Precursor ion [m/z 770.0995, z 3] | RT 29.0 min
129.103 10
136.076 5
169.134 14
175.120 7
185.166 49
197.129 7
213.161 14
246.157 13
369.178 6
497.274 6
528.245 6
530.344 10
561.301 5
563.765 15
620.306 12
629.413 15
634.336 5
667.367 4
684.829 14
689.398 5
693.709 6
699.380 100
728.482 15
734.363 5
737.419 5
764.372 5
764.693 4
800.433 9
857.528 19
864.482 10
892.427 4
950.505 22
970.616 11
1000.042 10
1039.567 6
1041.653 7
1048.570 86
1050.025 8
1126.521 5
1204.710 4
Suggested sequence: VIPVGDKHEEYALEVVNKLR
Match probability: 99%
Runners-up: none in contention
Mods: none; Chemical formula: C104H170N28O31; Precursor mass error: +7.8 ppm; Bond coverage: 13 of 19; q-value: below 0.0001; Precursor neutral mass: 2307.277 Da; Stretches of unproven order: V1-I2, G5-D6, H8-E10, N17-L19
Ions assigned: y1 175.120; y4 530.344; y5 629.413; y6 728.482; y7 857.528; y8 970.616; y9 1041.653; y10 1204.710; y13 2+ 800.433; y14 2+ 864.482; y16 2+ 950.505; y17 2+ 1000.042; y18 2+ 1048.570; y18 3+ 699.380; b2 213.161; y18-H2O 2+ 1039.567; a2 185.166; internal PV-CO 169.134; internal PV 197.129; internal PVGD 369.178; internal PVGDK 497.274; internal PVGDKH 634.336; immonium Y 136.076

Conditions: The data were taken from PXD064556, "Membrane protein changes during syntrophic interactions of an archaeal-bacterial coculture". Species listed for the study: Nitratidesulfovibrio vulgaris str. Hildenborough and Methanococcus maripaludis S2. Conditions of this sample: material: whole cells; medium: CCMA medium, anaerobic, 37 °C; time: stationary phase. Cleaved with trypsin. Measured on Orbitrap Exploris 480 (HCD).